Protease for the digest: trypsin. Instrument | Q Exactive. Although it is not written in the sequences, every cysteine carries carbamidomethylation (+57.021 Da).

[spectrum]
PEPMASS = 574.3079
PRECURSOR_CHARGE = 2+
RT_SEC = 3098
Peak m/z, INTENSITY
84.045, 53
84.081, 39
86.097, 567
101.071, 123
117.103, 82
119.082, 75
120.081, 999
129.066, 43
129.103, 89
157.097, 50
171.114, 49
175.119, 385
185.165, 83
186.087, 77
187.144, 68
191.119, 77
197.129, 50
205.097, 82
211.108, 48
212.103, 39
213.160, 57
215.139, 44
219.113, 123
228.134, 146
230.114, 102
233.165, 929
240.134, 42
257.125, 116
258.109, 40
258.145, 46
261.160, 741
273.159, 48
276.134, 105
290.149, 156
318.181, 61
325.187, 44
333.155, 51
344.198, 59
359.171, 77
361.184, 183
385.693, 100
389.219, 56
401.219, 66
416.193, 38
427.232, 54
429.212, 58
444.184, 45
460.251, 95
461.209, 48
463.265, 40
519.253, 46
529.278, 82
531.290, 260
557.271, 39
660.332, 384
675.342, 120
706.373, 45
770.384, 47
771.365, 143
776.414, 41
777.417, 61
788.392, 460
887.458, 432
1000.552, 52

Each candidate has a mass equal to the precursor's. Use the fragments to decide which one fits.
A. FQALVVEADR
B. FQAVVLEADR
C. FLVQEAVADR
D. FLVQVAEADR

C

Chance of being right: 99%
Explained peaks: y(1) at 175.12; y(2) at 290.15; y(3) at 361.18; y(4) at 460.25; y(5) at 531.29; y(6) at 660.33; y(7) at 788.39; y(8) at 887.46; y(9) at 1000.55; b(2) at 261.16; y(7)-H2O at 770.38; y(7)-NH3 at 771.37; y(7)-H2O++ at 385.69; a(2) at 233.17; internal AV at 171.11; internal LV-CO at 185.17; internal LV at 213.16; internal VQ at 228.13; internal QE-CO at 230.11; internal QE at 258.11; Imm-E-H2O at 84.05; Imm-L/I at 86.10; Imm-Q at 101.07; Imm-F at 120.08